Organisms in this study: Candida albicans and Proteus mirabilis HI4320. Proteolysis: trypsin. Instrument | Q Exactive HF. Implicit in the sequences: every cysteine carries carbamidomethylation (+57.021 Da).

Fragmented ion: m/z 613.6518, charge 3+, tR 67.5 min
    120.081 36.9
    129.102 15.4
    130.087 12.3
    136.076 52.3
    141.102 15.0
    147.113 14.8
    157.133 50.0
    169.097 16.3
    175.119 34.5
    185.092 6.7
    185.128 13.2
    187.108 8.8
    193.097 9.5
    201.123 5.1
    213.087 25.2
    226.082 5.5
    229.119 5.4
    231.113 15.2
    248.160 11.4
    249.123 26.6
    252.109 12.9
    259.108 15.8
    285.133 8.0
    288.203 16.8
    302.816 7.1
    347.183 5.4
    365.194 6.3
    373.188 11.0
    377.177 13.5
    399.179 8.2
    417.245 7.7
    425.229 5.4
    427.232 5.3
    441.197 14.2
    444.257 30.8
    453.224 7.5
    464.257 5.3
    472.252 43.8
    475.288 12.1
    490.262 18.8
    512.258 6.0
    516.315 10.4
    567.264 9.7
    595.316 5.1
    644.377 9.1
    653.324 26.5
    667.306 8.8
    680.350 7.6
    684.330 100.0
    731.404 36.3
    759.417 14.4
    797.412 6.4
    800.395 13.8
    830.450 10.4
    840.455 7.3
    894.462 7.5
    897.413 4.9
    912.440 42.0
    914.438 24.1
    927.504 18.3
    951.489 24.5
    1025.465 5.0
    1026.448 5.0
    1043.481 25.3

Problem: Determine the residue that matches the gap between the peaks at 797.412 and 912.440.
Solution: Gap 115.028: aspartate (D), residue mass 115.027.

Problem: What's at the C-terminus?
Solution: Lysine (K).

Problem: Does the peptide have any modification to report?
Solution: No modification to report.

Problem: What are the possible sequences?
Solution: RESVPDLDPAFHNLTK (confidence 99%)

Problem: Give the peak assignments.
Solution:
| m/z | ion |
|---|---|
| 684.330 | b6 |
| 472.252 | b4 |
| 912.440 | b8 |
| 120.081 | imm F |
| 444.257 | a4 |
| 927.504 | y8 |
| 129.102 | y1-H2O |
| 147.113 | y1 |
| 759.417 | y6 |
| 441.197 | internal PDLD |
| 130.087 | y1-NH3 |
| 475.288 | y4 |
| 248.160 | y2 |
| 373.188 | b3 |
| 830.450 | y7 |
| 567.264 | internal PAFHN |
| 667.306 | b6-NH3 |
| 399.179 | internal FHN |
| 680.350 | internal PAFHNL |
| 453.224 | internal PAFH |
| 797.412 | b7 |
| 365.194 | internal HNL |
| 512.258 | internal FHNL |
| 464.257 | y8(2+) |
| 595.316 | y5-NH3 |
Probably mixed in: EFGYSQVEIR (2+, m/z 614.30): y1 175.119, y2 288.203, y3 417.245, y4 516.315, y5 644.377, y6 731.404, y7 894.462, y8 951.489